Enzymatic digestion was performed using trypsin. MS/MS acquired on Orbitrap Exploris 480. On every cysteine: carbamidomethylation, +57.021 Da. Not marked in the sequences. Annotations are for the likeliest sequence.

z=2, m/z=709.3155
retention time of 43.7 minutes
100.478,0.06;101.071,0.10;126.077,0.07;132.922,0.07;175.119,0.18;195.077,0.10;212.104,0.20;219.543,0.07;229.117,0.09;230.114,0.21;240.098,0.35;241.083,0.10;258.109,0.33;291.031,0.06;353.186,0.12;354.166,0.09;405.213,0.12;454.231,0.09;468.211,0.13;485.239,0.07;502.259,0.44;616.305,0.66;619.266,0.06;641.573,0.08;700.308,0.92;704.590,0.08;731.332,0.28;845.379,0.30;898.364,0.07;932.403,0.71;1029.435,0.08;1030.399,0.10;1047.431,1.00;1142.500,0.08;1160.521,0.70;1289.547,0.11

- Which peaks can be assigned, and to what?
  - a(1)+, 101.071
- y(1)+, 175.119
- int(NP), 212.104
- int(ID), 229.117
- a(2)+, 230.114
- b(2)-H2O+, 240.098
- b(2)-NH3+, 241.083
- b(2)+, 258.109
- b(3)-H2O+, 353.186
- b(3)-NH3+, 354.166
- y(3)+, 405.213
- b(4)-H2O+, 468.211
- y(4)-NH3+, 485.239
- y(4)+, 502.259
- y(5)+, 616.305
- prec-H2O++, 700.308
- y(6)+, 731.332
- y(7)+, 845.379
- b(8)-H2O+, 898.364
- y(8)+, 932.403
- y(9)-H2O+, 1029.435
- y(9)-NH3+, 1030.399
- y(9)+, 1047.431
- y(10)-H2O+, 1142.500
- y(10)+, 1160.521
- y(11)+, 1289.547

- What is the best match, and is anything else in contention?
  QEIDSNDNPTER (0.99)

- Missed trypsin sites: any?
  Missed sites: 0.

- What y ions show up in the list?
  y1, y3, y4, y5, y6, y7, y8, y9, y10 and y11.